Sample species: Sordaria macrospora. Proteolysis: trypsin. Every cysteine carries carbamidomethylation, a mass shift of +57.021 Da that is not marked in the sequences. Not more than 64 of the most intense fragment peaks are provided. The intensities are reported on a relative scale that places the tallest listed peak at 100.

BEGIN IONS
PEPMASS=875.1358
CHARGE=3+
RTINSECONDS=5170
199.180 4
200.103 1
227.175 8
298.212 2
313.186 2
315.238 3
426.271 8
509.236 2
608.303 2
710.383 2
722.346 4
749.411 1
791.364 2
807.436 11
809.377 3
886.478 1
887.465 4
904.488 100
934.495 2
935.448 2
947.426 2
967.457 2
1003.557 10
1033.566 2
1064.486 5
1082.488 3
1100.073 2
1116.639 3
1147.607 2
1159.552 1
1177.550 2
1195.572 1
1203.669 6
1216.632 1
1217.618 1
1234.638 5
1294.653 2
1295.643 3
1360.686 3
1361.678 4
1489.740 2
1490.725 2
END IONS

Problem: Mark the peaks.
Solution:
  904.488 y8
  807.436 y7
  1003.557 y9
  227.175 b2
  426.271 b4
  1203.669 y11
  1234.638 b12
  887.465 y8-NH3
  199.180 a2
  1116.639 y10
  1033.566 b10
  608.303 int(PPEGQV)
  298.212 b3
  313.186 int(LAQ)
  509.236 int(PPEGQ)
  1490.725 b14-NH3
  1147.607 b11
  934.495 b9
  710.383 y6
  1489.740 b14-H2O
  886.478 y8-H2O
  1216.632 b12-H2O
  200.103 int(AQ)
  1217.618 b12-NH3
  749.411 b7

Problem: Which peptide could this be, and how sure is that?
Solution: LLAQPPEGQVNSWSLVPPAYTLSR
Match probability: 99%

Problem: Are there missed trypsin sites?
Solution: No, none.

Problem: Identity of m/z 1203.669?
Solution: Ion: y11. m/z: 1203.669. Corresponds to the last 11 residues (SLVPPAYTLSR), charge 1+.

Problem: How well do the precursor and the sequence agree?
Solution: Computed m/z 875.1341, giving +1.9 ppm error.

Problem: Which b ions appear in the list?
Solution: b2, b3, b4, b7, b9, b10, b11 and b12.